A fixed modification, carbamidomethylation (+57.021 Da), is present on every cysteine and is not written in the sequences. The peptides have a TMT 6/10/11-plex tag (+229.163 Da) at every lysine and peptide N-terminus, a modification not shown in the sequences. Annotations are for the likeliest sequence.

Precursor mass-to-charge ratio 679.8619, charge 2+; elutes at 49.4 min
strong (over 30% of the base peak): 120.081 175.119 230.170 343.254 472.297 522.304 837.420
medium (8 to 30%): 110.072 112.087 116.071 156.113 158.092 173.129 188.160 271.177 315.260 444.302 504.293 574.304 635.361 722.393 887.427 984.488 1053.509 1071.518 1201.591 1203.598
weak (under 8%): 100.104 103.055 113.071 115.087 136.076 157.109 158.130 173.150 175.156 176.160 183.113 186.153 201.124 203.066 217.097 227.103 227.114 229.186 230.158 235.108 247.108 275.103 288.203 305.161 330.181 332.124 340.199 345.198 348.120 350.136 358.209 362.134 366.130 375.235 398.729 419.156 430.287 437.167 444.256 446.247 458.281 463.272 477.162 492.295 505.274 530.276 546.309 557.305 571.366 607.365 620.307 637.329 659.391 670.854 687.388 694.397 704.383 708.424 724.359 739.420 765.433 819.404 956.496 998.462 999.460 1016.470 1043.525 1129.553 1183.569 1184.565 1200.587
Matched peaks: 175.12 y1; 288.20 y2; 375.24 y3; 522.30 y4; 637.33 y5; 724.36 y6; 887.43 y7; 1016.47 y8; 343.25 b1; 472.30 b2; 635.36 b3; 722.39 b4; 837.42 b5; 984.49 b6; 1071.52 b7; 157.11 y1-H2O; 158.09 y1-NH3; 271.18 y2-NH3; 358.21 y3-NH3; 504.29 y4-H2O; 505.27 y4-NH3; 620.31 y5-NH3; 998.46 y8-H2O; 704.38 b4-H2O; 819.40 b5-H2O; 1053.51 b7-H2O; 315.26 a1; 444.30 a2; 607.37 a3; 694.40 a4; 956.50 a6; 1043.53 a7; 670.85 prec-H2O^2; 173.13 int SI-CO; 183.11 int SI-H2O; 201.12 int SI; 203.07 int SD; 217.10 int FS-H2O; 235.11 int FS; 332.12 int SDF-H2O; 348.12 int YSD-H2O; 350.14 int SDF; 366.13 int YSD; 437.17 int SDFS; 112.09 imm. R-NH3; 120.08 imm. F; 136.08 imm. Y; 230.17 whole tag; 999.46 y8-H2O+i
Putative IDs: {"LEYSDFSIR": "confident, 99%"}
Calculated monoisotopic mass: 1357.7081 Da
Intensity explained: 76%
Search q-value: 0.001
From protein: Acylphosphatase-2 (Acyp2, P56375)
Protein positions: 97-105
Protein's organism: Mus musculus
Order not fixed by the main ion series: none

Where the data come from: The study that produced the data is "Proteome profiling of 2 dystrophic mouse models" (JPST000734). Source species: Mus musculus. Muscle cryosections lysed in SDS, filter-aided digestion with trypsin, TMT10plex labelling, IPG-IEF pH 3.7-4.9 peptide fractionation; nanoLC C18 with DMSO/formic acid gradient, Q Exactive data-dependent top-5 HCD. Sample details: strain: C57BL/6 background; material: tibialis anterior muscle; health: mixed: healthy and Duchenne muscular dystrophy models; time: 16 weeks of age; multiplexed genotypes: wild type, mdx, mdx52 (3 mice each); fraction: IEF fraction 32. The proteins had been digested by trypsin. Instrument used: Q Exactive. Fragmentation used: HCD.